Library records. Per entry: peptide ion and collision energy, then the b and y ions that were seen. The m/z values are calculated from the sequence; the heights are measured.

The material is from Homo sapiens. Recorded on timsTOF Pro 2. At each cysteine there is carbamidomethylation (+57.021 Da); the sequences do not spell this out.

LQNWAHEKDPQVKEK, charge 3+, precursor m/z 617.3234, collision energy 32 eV
561.770=100 "b9++"
619.330=98 "y10++"
804.910=97 "y13++"
550.801=92 "y9++"
486.280=90 "y8++"
364.719=83 "y6++"
503.319=80 "y4"
654.849=79 "y11++"
747.889=73 "y12++"
242.150=70 "b2"
868.939=70 "y14++"
852.429=61 "b14++"
542.272=54 "b4"
631.377=53 "y5"
1100.595=51 "y9"
723.860=50 "b12++"
356.193=50 "b3"
1237.654=45 "y10"
728.430=41 "y6"
843.457=39 "y7"
750.368=32 "b6"
971.552=32 "y8"
1308.691=30 "y11"

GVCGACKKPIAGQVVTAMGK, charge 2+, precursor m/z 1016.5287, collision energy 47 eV
445.186=100 "b5"
861.407=43 "b8"
605.217=39 "b6"
1171.650=33 "y12"
507.260=32 "y5"
1071.544=20 "b10"
335.175=16 "y3"
406.212=7 "y4"

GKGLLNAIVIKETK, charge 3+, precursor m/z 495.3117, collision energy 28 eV
451.289=100 "y8++"
618.382=91 "y5"
717.451=89 "y6"
415.771=59 "y7++"
654.393=55 "b7"
901.572=51 "y8"
359.229=50 "y6++"
377.203=49 "y3"
621.395=41 "y11++"
469.313=40 "b5"
356.229=38 "b4"
618.887=37 "b12++"
649.906=37 "y12++"
583.356=34 "b6"
505.298=32 "y4"
767.477=25 "b8"
248.160=24 "y2"
554.366=23 "b11++"
830.535=18 "y7"
1015.615=10 "y9"
866.546=9 "b9"
669.411=5 "b13++"

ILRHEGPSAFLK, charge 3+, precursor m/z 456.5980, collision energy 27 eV
481.264=100 "b9++"
402.230=98 "b7++"
493.259=87 "y9++"
706.399=85 "b6"
520.335=75 "b4"
848.451=69 "y8"
662.387=58 "y6"
719.409=45 "y7"
407.265=19 "y3"
627.851=11 "y11++"

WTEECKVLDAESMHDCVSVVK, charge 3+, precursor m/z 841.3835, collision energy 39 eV
472.237=100 "y8++"
844.903=90 "y15++"
996.400=59 "b16++"
1045.934=56 "b17++"
681.306=52 "b11++"
1074.507=49 "y9"
1188.519=49 "b20++"
546.219=48 "b4"
681.313=46 "y12++"
1053.487=41 "y18++"
581.273=38 "y10++"
691.381=35 "y6"
806.408=33 "y7"
1168.532=33 "y20++"
531.350=31 "y5"
1161.539=24 "y10"
834.345=20 "b6"
1046.498=18 "b8"
1138.985=12 "b19++"
1361.604=6 "b11"

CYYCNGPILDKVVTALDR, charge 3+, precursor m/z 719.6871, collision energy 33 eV
917.480=100 "y16++"
575.315=71 "y5"
647.195=57 "b4"
698.912=50 "y13++"
835.948=45 "y15++"
999.012=43 "y17++"
565.332=42 "y10++"
474.267=39 "y4"
818.260=37 "b6"
674.383=36 "y6"
1016.573=34 "y9"
1028.396=32 "b8"
621.874=32 "y11++"
508.790=31 "y9++"
324.101=30 "b2"
403.230=30 "y3"
487.165=29 "b3"
670.401=28 "y12++"
742.339=26 "b12++"
901.547=24 "y8"
288.161=21 "y5++"
290.146=19 "y2"
1141.480=18 "b9"
1256.507=15 "b10"
1129.658=12 "y10"
761.238=11 "b5"
755.933=4 "y14++"
773.452=4 "y7"

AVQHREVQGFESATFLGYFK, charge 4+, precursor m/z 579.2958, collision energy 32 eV
641.320=100 "b11++"
627.350=94 "y5"
361.191=71 "b6++"
684.836=69 "b12++"
503.265=65 "b9++"
720.355=62 "b13++"
514.266=60 "y4"
457.245=56 "y3"
1152.591=54 "b10"
576.799=52 "b10++"
774.419=50 "y6"
410.725=44 "b7++"
592.331=37 "b5"
929.466=36 "b17++"
820.442=33 "b7"
844.413=32 "b15++"
721.374=27 "b6"
1033.535=26 "y9"
1005.522=21 "b9"
875.466=21 "y7"
770.879=19 "b14++"
948.501=13 "b8"
946.503=6 "y8"